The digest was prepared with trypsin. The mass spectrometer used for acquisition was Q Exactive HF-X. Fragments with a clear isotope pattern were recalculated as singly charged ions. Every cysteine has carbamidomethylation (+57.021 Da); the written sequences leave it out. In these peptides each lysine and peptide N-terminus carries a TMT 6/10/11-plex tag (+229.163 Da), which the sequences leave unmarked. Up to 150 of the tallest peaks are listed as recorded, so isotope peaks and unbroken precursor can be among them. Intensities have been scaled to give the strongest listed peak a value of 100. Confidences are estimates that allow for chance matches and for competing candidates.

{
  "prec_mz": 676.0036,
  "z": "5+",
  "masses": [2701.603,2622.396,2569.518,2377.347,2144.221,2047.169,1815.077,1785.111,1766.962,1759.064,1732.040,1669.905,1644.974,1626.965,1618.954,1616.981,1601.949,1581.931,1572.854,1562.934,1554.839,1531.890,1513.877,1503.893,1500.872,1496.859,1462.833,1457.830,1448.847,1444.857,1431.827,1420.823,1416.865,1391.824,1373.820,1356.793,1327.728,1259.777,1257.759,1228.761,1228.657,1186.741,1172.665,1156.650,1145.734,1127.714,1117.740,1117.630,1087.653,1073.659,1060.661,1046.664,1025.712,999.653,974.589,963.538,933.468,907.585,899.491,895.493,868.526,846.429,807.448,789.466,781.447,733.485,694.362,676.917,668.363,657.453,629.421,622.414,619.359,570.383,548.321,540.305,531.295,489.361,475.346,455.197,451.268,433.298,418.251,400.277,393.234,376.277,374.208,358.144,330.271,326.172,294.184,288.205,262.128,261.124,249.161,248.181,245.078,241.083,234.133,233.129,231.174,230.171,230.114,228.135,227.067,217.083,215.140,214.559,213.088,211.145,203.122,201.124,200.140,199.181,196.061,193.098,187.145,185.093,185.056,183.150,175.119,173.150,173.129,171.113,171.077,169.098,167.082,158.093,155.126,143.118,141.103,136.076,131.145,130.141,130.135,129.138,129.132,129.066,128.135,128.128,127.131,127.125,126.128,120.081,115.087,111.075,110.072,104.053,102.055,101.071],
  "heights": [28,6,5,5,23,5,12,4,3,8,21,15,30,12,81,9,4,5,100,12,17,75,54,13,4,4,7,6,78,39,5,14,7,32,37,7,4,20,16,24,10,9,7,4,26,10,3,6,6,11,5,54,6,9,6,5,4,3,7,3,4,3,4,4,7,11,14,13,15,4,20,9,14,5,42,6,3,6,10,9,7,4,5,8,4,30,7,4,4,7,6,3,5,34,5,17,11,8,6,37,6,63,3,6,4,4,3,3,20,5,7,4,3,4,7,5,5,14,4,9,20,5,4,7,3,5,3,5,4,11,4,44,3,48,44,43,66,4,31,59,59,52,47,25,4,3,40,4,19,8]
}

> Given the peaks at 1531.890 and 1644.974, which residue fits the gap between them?
That is a gap of 113.084, so it matches leucine or isoleucine (L/I) (residue mass 113.084).

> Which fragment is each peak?
1618.954 -> y13, 1448.847 -> y11, 1531.890 -> b11, 129.132 -> reporter, 230.171 -> intact tag, 127.131 -> reporter, 128.128 -> reporter, 1046.664 -> b6, 1513.877 -> b11-18, 127.125 -> reporter, 130.141 -> reporter, 126.128 -> reporter, 136.076 -> immonium Y, 130.135 -> reporter, 129.138 -> reporter, 1444.857 -> b10, 1373.820 -> b9, 1391.824 -> y10, 128.135 -> reporter, 376.277 -> y1, 1644.974 -> b12, 1145.734 -> b7, 1228.761 -> y9, 1732.040 -> y14, 629.421 -> y4, 1259.777 -> b8, 1503.893 -> a11, 1626.965 -> b12-18, 1815.077 -> b14, 143.118 -> internal IG-28, 1127.714 -> y8, 475.346 -> y2, 1616.981 -> a12, 999.653 -> y7, 101.071 -> immonium Q, 171.113 -> internal IG, 1356.793 -> b9-17, 1416.865 -> a10, 228.135 -> internal GLG, 231.174 -> intact tag isotope, 187.145 -> internal TL-28, 1431.827 -> y11-17, 2377.347 -> b19, 418.251 -> b2, 173.129 -> internal SL-28, 201.124 -> internal SL, 1500.872 -> b25(2+), 1117.740 -> a7, 215.140 -> internal TL, 230.114 -> internal TQ, 131.145 -> reporter

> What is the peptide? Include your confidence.
#1 TSLSAKVNNASLIGLGYTQTLRPGVK | 0.99

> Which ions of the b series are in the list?
b2, b6, b7, b8, b9, b10, b11, b12, b14, b19 and b25.

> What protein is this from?
Non-selective voltage-gated ion channel VDAC3 (VDAC3, Q9Y277), residues 231 to 256.

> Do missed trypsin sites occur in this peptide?
1; cleavage was missed after K6.

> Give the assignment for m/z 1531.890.
Ion: b11. m/z: 1531.890. Corresponds to the first 11 residues (TSLSAKVNNAS), charge 1+.